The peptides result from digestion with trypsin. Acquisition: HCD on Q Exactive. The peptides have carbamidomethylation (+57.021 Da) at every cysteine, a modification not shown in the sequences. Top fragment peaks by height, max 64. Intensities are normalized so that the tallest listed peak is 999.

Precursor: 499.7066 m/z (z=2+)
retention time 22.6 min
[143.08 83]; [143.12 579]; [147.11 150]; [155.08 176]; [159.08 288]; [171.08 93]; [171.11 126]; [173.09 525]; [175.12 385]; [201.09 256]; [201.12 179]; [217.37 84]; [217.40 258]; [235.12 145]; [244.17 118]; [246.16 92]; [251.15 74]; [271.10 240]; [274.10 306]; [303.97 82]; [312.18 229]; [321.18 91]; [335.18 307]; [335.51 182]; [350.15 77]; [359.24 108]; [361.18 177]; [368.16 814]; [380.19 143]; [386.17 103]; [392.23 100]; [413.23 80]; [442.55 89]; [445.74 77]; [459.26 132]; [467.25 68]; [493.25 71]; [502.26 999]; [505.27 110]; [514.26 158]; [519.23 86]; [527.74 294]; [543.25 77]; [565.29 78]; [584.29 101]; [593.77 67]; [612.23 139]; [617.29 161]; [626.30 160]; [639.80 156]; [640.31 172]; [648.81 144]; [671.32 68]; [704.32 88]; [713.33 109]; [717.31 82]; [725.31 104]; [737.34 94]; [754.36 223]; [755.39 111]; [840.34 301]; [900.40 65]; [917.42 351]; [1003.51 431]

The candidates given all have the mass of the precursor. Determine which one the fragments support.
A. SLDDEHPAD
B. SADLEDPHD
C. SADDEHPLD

SADLEDPHD (B). Ion types: b and y; matched: 1 for A, 7 for B and 4 for C.

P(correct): 0.99
Fragment annotation: 271.10 (y2) | 368.16 (y3) | 612.23 (y5) | 725.31 (y6) | 840.34 (y7) | 159.08 (b2) | 274.10 (b3) | 350.15 (y3-H2O)